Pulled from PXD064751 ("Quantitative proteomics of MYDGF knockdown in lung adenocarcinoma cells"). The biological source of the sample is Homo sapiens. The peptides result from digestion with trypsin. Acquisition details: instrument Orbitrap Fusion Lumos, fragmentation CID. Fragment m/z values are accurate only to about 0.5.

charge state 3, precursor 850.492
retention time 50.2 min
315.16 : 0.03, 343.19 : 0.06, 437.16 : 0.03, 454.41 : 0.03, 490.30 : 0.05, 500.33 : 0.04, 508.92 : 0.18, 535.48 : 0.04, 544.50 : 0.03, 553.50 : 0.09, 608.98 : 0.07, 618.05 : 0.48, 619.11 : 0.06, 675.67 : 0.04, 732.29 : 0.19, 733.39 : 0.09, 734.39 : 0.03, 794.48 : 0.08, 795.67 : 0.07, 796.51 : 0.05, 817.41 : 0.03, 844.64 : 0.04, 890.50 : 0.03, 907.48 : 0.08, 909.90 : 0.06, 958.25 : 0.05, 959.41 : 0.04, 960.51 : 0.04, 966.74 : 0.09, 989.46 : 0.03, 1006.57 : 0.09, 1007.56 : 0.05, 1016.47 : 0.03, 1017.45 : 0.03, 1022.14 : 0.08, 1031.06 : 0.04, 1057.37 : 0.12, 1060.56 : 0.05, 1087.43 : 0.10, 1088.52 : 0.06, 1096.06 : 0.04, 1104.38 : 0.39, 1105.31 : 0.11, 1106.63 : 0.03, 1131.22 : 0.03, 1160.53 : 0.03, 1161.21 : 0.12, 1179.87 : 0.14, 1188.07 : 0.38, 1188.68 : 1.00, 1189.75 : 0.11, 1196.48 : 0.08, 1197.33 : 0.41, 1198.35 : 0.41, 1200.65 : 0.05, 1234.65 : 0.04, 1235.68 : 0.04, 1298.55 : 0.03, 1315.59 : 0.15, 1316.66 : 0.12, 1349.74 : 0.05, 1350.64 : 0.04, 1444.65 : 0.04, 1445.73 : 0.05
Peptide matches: {"(+229.16)-IFQNLNGALDEVVLK(+229.16)FDR": "99%"}
Modified residues: a TMT 6/10/11-plex tag on the N-terminus and a TMT 6/10/11-plex tag on K15
Theoretical neutral mass: 2548.4419 Da
Matched intensity: 49%
Backbone bonds with an ion: 14 of 17
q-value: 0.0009
From protein: Multifunctional procollagen lysine hydroxylase and glycosyltransferase LH3 (PLOD3, O60568)
Residues: 218-235
Precursor neutral mass: 2548.454 Da
Assigned peaks:
b3 or y8^2+: 618.05
y17^2+: 1104.38
b17^2+: 1188.07
b4: 732.29
b7^2+: 508.92
b10: 1315.59
b17-NH3^2+: 1179.87
b10 M+1: 1316.66
b15^2+: 1057.37
b8: 1087.43
y7^2+: 553.50
y6: 1006.57
y15^2+: 966.74
b4 M+1: 733.39
y4: 794.48
y5: 907.48
b1: 343.19
b2: 490.30
y9: 1349.74
b9: 1200.65
y6 M+1: 1007.56
b11: 1444.65
y9 M+1: 1350.64
y8: 1234.65
y8 M+1: 1235.68
b7: 1016.47
y5-NH3: 890.50
y3: 437.16
a1: 315.16
b7 M+1: 1017.45
y6-NH3: 989.46